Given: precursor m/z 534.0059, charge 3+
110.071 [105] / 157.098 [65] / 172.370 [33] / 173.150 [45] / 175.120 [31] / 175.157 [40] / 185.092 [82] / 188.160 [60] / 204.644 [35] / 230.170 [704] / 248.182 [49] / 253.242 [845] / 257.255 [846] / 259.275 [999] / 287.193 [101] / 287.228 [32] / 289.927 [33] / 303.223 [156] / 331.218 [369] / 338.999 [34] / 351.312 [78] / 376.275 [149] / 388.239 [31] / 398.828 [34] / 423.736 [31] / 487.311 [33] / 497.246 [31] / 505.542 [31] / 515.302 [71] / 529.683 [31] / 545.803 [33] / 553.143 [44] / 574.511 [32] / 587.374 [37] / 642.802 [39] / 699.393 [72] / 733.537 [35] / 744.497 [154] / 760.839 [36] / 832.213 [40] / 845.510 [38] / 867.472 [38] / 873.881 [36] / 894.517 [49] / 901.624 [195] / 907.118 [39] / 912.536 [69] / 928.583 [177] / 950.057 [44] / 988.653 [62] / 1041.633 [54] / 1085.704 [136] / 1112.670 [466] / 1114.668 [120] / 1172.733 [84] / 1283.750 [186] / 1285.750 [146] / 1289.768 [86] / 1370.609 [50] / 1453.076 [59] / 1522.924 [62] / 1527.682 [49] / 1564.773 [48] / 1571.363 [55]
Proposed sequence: [TMT6plex]-TPSPSPAK[TMT6plex]K[TMT6plex]
Probability: 0.99
Intensity explained: 26%
Cleavages seen: 7 of 8
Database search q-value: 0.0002
Organism: Mytilus galloprovincialis
Neutral mass: 1598.996 Da
Order not shown by the fragments: P6-A7
Explained peaks: y1 = 376.275; y2 = 733.537; y4 = 901.624; y5 = 988.653; y6 = 1085.704; y7 = 1172.733; b1 = 331.218; b3 = 515.302; b5 = 699.393; b7 = 867.472; a1 = 303.223; a3 = 487.311; cleaved tag = 230.170

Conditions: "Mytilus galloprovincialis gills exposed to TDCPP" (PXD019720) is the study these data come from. The sample was prepared from Mytilus galloprovincialis. Experimental condition: run type: fraction series; material: gills; mixed conditions: control, solvent control (acetone) and TDCPP 10 µg/L at 7 and 28 days; extract: high pH reversed-phase peptide fraction; fraction: fraction 7. Protein cleavage by trypsin. Acquisition was done on LTQ Orbitrap Elite.